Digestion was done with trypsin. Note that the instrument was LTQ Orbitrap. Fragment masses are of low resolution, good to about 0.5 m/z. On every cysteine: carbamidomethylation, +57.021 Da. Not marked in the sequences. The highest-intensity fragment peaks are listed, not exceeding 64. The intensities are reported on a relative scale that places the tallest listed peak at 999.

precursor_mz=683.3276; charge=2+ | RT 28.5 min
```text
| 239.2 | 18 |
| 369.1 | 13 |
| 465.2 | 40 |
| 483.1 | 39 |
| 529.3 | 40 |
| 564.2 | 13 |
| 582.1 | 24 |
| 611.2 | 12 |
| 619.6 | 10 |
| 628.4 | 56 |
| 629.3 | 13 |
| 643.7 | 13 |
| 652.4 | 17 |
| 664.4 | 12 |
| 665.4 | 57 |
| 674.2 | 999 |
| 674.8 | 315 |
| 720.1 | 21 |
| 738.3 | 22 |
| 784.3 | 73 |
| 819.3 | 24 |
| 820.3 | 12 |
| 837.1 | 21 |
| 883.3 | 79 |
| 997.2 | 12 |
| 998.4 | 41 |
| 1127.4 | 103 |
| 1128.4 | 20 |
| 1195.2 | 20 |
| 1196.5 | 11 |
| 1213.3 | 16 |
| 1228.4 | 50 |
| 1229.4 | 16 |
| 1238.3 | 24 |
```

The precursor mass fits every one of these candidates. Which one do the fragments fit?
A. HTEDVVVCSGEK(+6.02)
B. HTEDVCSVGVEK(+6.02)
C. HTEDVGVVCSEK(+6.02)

C; HTEDVGVVCSEK(+6.02).

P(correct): 0.99
Ions assigned: 369.1: y3 +SEK(+6.02), 529.3: y4 +C, 628.4: y5 +V, 784.3: y7 +GV, 883.3: y8 +V, 998.4: y9 +D, 1127.4: y10 +E, 1228.4: y11 +T, 483.1: b4, 582.1: b5 +V, 738.3: b7 +GV, 837.1: b8 +V, 465.2: b4-H2O, 720.1: b7-H2O, 819.3: b8-H2O, 1195.2: b11-H2O, 674.2: precursor-H2O^2, 629.3: y5 13C, 820.3: b8-H2O 13C, 1128.4: y10 13C, 1229.4: y11 13C